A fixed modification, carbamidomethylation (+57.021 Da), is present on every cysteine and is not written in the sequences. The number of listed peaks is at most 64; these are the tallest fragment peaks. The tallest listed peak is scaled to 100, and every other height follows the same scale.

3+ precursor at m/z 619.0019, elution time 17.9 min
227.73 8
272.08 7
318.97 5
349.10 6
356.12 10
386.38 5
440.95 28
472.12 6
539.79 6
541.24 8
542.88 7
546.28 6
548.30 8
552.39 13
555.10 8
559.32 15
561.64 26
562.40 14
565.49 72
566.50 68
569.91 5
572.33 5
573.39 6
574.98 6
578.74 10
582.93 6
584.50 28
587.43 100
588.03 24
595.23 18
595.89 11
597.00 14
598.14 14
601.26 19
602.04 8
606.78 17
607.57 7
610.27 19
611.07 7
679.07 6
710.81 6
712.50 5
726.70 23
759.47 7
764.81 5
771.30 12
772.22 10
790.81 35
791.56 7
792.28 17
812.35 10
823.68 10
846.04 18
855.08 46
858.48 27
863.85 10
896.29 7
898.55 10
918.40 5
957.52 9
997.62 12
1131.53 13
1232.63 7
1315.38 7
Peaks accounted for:
* 855.08 = b16 2+
* 790.81 = b15 2+
* 440.95 = b9-H2O 2+
* 584.50 = b12-H2O 2+
* 858.48 = y7
* 726.70 = b14 2+
* 846.04 = b16-H2O 2+
* 1131.53 = y10
* 552.39 = b5
* 997.62 = b10
* 771.30 = y6
* 898.55 = b9
* 356.12 = b3
* 957.52 = y8
* 541.24 = y4
* 542.88 = b11 2+
* 1232.63 = y11
Ranking: {"RAQPVATSSVSTEHEKK": "99%"}
Mods: none
Precursor error: +13.1 ppm
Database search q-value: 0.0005
Observed mass: 1853.984 Da
Order not fixed by the main ion series: R1-Q3, P4-V5, T12-E13

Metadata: Experimental condition: organism: Azotobacter chroococcum; strain: NCIMB 8003; material: cells. The proteins had been digested by trypsin. The mass spectrometer used was Orbitrap Fusion, with CID as the fragmentation method. The fragment scans are low resolution (about ±0.5 m/z).